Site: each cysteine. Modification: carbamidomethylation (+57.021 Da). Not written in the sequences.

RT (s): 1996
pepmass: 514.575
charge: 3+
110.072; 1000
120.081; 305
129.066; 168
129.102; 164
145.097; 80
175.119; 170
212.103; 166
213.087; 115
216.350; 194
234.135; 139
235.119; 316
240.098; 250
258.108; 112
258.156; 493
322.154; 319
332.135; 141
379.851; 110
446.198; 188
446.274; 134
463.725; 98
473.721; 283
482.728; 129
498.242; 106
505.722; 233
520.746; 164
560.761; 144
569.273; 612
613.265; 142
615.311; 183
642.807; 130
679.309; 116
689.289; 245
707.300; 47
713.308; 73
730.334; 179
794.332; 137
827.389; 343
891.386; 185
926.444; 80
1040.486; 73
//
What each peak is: 175.119 y1 | 498.242 y4 | 613.265 y5 | 926.444 y8 | 463.725 y8^2+ | 1040.486 y9 | 520.746 y9^2+ | 569.273 y10^2+ | 379.851 y10^3+ | 642.807 y11^2+ | 258.108 b2 | 560.761 y10-NH3^2+ | 240.098 b2-H2O | 212.103 PN internal | 110.072 H immonium | 120.081 F immonium
Peptide: EQFPNANKDEHGR
Certainty: firm, 99%
Formula: C64H96N22O23; Theoretical neutral mass: 1540.7019 Da; Bond coverage: 7 of 12

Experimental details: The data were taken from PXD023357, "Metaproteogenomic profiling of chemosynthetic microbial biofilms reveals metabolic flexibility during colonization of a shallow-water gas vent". The protein sample was treated with trypsin for digestion.